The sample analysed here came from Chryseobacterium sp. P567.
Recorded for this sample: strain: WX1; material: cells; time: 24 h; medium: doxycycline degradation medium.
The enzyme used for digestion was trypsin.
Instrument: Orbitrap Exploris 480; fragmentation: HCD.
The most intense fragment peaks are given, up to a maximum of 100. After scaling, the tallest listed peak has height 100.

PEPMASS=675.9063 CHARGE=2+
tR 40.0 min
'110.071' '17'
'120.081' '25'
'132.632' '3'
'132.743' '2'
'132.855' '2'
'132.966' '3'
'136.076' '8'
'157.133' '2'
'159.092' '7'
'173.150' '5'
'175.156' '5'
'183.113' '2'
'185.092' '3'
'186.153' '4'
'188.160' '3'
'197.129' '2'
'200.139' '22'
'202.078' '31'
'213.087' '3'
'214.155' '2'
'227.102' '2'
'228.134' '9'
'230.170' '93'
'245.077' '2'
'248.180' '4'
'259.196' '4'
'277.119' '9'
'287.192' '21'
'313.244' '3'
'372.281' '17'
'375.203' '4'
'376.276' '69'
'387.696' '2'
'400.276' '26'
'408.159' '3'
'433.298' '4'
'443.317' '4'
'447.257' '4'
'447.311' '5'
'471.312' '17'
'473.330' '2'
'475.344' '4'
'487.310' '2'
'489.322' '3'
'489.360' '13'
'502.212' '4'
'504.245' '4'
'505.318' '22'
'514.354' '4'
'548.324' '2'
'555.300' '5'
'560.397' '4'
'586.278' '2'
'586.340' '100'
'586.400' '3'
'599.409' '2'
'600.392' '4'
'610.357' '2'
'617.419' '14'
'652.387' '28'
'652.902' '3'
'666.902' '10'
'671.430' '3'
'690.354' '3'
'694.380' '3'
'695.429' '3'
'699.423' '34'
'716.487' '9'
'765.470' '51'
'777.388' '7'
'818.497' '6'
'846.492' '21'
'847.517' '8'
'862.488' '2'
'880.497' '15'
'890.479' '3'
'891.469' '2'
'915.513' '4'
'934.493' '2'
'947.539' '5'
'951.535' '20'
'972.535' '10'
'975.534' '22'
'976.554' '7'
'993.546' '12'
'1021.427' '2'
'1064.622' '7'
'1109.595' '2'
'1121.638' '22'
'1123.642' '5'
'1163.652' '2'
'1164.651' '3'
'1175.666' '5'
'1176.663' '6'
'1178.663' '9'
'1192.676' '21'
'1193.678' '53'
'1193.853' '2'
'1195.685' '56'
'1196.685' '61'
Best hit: [TMT6plex]-GLADLFEK[TMT6plex]
Confidence: confident
Mods: a TMT 6/10/11-plex tag on the N-terminus and a TMT 6/10/11-plex tag on K8
Precursor mass error: +1.5 ppm
Share of listed intensity explained: 53%
Bonds covered: 7 of 7
Order taken from the database: none
Fragment matches: {"imm(F)": 120.081, "tag ion": 230.170, "a1": 259.196, "int(FE)": 277.119, "b1": 287.192, "a2": 372.281, "y1": 376.276, "b2": 400.276, "a3": 443.317, "b3": 471.312, "y2-H2O": 487.310, "y2": 505.318, "b4": 586.340, "y3": 652.387, "precursor-H2O^2": 666.902, "a5": 671.430, "b5": 699.423, "y4": 765.470, "a6": 818.497, "b6": 846.492, "y5-H2O": 862.488, "y5": 880.497, "a7": 947.539, "y6": 951.535, "b7": 975.534, "y7": 1064.622}